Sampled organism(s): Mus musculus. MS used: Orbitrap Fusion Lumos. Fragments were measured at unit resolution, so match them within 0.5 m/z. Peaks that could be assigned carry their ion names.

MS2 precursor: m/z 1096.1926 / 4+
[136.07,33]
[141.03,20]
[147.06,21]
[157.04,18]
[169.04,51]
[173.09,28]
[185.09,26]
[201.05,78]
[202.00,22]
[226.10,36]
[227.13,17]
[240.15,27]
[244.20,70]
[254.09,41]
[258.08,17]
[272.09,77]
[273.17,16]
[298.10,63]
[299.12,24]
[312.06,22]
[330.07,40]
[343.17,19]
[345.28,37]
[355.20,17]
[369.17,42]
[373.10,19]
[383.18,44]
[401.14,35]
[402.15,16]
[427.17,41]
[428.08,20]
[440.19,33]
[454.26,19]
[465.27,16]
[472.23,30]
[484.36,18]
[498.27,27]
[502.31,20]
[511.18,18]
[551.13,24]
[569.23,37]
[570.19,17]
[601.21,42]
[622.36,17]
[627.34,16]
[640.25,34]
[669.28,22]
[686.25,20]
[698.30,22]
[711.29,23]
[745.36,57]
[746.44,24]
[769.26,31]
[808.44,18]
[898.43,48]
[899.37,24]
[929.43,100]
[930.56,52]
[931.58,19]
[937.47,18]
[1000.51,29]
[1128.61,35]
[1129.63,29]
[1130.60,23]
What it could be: no confident match